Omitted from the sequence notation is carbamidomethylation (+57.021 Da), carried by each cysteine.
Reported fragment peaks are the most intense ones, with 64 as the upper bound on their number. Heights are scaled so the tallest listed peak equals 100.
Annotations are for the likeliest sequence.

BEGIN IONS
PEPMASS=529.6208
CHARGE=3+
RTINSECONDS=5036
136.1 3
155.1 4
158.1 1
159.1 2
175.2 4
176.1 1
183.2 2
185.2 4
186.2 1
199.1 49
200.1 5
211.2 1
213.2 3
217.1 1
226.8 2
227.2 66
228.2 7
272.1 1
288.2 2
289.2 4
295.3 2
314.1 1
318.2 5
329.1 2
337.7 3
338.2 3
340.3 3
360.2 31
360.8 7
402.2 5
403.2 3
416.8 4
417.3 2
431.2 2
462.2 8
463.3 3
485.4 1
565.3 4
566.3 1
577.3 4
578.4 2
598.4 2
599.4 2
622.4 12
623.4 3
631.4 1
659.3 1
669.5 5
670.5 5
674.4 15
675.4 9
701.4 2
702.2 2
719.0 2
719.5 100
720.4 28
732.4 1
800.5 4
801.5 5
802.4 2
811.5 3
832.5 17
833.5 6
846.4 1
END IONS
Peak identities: y1 175.2, y5++ 289.2, y6++ 337.7, y4 462.2, y4 isotope 463.3, y5 577.3, b6 598.4, b7 669.5, y6 674.4, b8 800.5
First choice: KGSVILAMLPDTGER
Assignment confidence: very likely
Chemical formula: C68H119N19O22S; Monoisotopic mass: 1585.8498 Da; Intensity explained: 10%; Bonds covered: 7 of 14; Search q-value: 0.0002; Neutral mass: 1585.841 Da; Order not fixed by the main ion series: K1-L6, T12-E14

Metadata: Species sampled: Prymnesium parvum. Sample details: strain: 12B1; material: lyophilized cell pellet; extract: tryptic peptides (urea/SDS lysate). The peptides result from digestion with trypsin. Acquisition details: instrument Orbitrap Fusion, fragmentation HCD. The fragment scans are low resolution (about ±0.5 m/z).